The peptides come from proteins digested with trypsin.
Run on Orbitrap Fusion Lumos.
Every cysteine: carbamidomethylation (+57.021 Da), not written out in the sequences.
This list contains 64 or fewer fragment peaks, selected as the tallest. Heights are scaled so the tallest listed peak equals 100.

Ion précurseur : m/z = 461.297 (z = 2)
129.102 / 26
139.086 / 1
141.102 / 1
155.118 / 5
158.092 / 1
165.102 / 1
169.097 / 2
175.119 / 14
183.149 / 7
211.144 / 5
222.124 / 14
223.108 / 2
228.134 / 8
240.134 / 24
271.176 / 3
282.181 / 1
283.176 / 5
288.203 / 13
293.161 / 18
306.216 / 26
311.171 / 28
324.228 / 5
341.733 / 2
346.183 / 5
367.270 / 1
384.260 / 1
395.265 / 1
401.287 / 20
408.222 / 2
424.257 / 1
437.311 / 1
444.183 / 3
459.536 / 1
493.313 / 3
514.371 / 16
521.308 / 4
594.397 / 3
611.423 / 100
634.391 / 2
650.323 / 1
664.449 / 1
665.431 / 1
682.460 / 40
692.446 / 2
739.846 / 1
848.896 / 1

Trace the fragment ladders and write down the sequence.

The 2+ precursor ion, m/z 461.297, has neutral mass 920.579 Da.

The y ladder begins at 19.018 (water plus a proton) and is read from the C-terminus:
y1 175.119: +156.101 = R
y2 288.203: +113.084 = L/I
y3 401.287: +113.084 = L/I
y4 514.371: +113.084 = L/I
y5 611.423: +97.052 = P
y6 682.460: +71.037 = A
Difference between MH+ and the last y ion: 239.13 = a stretch of undetermined residues

b series (read from the N-terminus; start 1.007, a proton):
b? 240.134: +239.127 = a stretch of undetermined residues
b? 311.171: +71.037 = A
b? 408.222: +97.051 = P
b? 521.308: +113.086 = L/I
b? 634.391: +113.083 = L/I
From the last b ion to the whole peptide (MH+ - H2O): 269.19 = possibly L/I + R

Result: [239.127]APLLLR, incomplete where a mass is shown. L stands for leucine or isoleucine, which have the same mass.

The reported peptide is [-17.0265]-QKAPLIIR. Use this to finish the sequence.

239.127: [-17.0265]-QK, 239.127 by calculation
Peptide mass: 920.581 Da (calculated).

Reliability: almost certain
Interpreted peaks:
* 611.42 = y5
* 682.46 = y6
* 311.17 = b3
* 306.22 = y5(2+)
* 240.13 = b2
* 401.29 = y3
* 293.16 = b3-H2O
* 514.37 = y4
* 175.12 = y1
* 222.12 = b2-H2O
* 288.20 = y2
* 183.15 = internal-PL-CO
* 324.23 = internal-PLI
* 283.18 = a3
* 211.14 = internal-PL
* 521.31 = b5
* 594.40 = y5-NH3
* 493.31 = a5
* 271.18 = y2-NH3
* 634.39 = b6
* 223.11 = b2-NH3
* 341.73 = y6(2+)
* 408.22 = b4
* 169.10 = internal-AP
* 282.18 = internal-APL
* 395.27 = internal-APLI
* 665.43 = y6-NH3
* 384.26 = y3-NH3
* 437.31 = internal-PLII
* 141.10 = internal-AP-CO
* 158.09 = y1-NH3